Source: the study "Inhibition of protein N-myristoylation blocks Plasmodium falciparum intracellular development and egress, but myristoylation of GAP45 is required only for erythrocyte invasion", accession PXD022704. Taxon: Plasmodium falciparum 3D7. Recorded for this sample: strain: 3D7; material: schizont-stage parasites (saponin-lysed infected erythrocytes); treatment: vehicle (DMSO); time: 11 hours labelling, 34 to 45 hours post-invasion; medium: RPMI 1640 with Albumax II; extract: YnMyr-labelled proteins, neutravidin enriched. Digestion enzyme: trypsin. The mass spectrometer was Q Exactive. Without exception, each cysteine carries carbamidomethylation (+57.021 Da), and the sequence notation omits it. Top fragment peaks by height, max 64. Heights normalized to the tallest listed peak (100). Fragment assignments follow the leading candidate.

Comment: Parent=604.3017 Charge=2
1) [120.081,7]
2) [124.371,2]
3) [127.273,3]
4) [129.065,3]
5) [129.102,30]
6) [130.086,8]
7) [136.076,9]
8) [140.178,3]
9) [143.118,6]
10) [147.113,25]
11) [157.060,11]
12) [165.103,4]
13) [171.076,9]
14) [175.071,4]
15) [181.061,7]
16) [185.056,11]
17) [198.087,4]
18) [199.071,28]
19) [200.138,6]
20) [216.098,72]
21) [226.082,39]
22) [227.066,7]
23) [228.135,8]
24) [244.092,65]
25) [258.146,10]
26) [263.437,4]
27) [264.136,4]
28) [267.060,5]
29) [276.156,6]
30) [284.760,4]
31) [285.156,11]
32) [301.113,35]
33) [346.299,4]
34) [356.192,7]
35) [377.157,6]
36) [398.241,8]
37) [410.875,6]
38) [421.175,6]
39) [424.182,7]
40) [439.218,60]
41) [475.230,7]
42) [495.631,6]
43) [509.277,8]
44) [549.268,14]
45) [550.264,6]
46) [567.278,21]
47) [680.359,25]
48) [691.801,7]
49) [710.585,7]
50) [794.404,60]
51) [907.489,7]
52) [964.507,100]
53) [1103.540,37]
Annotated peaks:
* 147.113 = y1 +K
* 276.156 = y2 +E
* 439.218 = y3 +Y
* 567.278 = y4 +Q
* 680.359 = y5 +L
* 794.404 = y6 +N
* 907.489 = y7 +L
* 964.507 = y8 +G
* 244.092 = b2 +NE
* 301.113 = b3 +G
* 129.102 = y1-H2O
* 130.086 = y1-NH3
* 258.146 = y2-H2O
* 549.268 = y4-H2O
* 226.082 = b2-H2O
* 227.066 = b2-NH3
* 216.098 = a2
* 200.138 = internal LN-CO
* 228.135 = internal LN
* 285.156 = internal GLN
* 356.192 = internal NLQ
* 398.241 = internal GLNL
* 136.076 = imm(Y)
Possible identities:
1) NEGLNLQYEK (prob. 99%)
Modifications: none | Error: +0.6 ppm | Bond coverage: 8 of 9 | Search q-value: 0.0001 | From protein: Aspartyl protease (PF3D7_1025300, Q8IJF2) | Location: 167-176 | Organism: Plasmodium falciparum | Neutral mass: 1206.589 Da